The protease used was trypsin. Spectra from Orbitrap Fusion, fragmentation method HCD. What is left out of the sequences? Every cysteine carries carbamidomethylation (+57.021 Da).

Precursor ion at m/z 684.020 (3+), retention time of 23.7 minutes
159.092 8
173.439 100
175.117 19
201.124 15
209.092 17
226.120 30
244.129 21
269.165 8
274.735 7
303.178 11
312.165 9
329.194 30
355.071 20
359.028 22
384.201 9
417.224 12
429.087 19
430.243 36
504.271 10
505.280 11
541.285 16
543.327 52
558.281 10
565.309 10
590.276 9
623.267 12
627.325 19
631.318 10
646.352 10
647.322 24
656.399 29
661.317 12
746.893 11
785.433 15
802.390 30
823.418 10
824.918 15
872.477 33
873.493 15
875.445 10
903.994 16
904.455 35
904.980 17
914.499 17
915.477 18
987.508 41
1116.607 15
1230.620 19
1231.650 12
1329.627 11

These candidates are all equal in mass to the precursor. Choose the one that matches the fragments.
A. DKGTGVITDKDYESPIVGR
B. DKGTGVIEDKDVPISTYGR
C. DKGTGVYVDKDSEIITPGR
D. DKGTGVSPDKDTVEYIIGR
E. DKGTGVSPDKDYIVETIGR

Candidate C, DKGTGVYVDKDSEIITPGR. Looking at matched b and y ions, we get 7 for A, 7 for B, 13 for C, 6 for D and 6 for E.

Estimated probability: 0.99
Ion assignments:
| m/z | ion |
|---|---|
| 175.117 | y1 |
| 329.194 | y3 |
| 430.243 | y4 |
| 543.327 | y5 |
| 656.399 | y6 |
| 785.433 | y7 |
| 872.477 | y8 |
| 987.508 | y9 |
| 1230.620 | y11 |
| 746.893 | y13^2 |
| 824.918 | y15^2 |
| 875.445 | y16^2 |
| 244.129 | b2 |
| 558.281 | b6 |
| 312.165 | y3-NH3 |
| 226.120 | b2-H2O |
| 802.390 | b15-NH3^2 |